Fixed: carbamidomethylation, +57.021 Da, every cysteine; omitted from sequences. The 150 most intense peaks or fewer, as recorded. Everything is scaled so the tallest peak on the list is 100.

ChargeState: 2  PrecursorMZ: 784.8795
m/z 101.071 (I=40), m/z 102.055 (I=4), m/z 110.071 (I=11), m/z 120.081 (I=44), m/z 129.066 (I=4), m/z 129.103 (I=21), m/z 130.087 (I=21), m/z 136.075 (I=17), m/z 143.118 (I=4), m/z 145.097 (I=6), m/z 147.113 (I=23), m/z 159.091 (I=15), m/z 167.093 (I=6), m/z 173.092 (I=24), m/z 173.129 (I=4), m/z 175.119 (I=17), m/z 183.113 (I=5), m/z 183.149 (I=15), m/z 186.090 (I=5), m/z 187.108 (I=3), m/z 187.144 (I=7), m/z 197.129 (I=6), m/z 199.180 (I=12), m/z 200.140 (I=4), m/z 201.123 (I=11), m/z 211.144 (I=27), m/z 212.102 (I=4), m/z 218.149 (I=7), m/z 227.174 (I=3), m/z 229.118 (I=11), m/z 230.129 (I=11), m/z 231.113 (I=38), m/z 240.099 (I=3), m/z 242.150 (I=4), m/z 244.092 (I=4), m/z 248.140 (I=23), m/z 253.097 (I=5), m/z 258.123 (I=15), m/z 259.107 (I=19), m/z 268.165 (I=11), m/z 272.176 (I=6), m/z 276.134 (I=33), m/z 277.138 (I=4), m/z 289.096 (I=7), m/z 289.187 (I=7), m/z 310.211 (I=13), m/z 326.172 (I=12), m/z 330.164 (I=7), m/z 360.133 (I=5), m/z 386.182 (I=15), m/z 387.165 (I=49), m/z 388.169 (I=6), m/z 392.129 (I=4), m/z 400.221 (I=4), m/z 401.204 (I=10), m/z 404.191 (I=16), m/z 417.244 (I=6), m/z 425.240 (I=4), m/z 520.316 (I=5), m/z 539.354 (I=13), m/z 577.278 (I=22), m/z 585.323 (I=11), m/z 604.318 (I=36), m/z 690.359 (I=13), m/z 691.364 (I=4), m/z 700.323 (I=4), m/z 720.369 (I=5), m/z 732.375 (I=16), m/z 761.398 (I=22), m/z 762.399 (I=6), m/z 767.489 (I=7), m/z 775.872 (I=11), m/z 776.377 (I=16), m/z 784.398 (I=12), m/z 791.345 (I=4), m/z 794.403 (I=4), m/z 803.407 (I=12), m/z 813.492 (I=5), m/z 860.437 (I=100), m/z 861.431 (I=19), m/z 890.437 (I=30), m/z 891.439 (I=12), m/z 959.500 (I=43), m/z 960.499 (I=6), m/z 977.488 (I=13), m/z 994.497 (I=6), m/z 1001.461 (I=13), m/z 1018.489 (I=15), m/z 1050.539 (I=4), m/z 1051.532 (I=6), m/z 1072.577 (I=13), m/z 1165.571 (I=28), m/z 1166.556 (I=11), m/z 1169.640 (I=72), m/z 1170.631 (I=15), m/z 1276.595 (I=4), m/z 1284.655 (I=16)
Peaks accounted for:
387.17 b3-NH3
120.08 immonium F
101.07 a1
276.13 b2
890.44 y8
1165.57 y10
147.11 y1
248.14 a2
761.40 y7
577.28 y5
129.10 y1-H2O
130.09 y1-NH3
259.11 b2-NH3
404.19 b3
776.38 precursor-H2O++ isotope
258.12 b2-H2O
386.18 b3-H2O
1018.49 y9
690.36 y6
1001.46 y9-NH3
891.44 y8 isotope
201.12 y2-NH3
775.87 precursor-H2O++
218.15 y2
289.19 y3
417.24 y4
388.17 b3-NH3 isotope
762.40 y7 isotope
360.13 CQA internal
1276.60 y11-NH3
200.14 y2-H2O
691.36 y6 isotope
102.06 immonium E
400.22 y4-NH3
277.14 b2 isotope
Candidate: QFQFQEALCQAAK (99%)
Molecular formula: C69H105N19O21S | Calculated mass: 1567.7453 Da | Intensity explained: 42% | Backbone bonds with an ion: 11 of 12 | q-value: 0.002 | Observed mass: 1567.744 Da | Specificity: one end was not made by the enzyme | Residues whose order the peaks leave open: Q1-F2

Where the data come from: Species: Homo sapiens. Recorded for this sample: strain: HEK293T; material: cell lysate; genotype: Flag-ACE2 overexpression; treatment: bait: Flag-ACE2; extract: anti-FLAG M2 immunoprecipitation, whole gel lane. Protease: trypsin. Spectra from Q Exactive HF, fragmentation method HCD.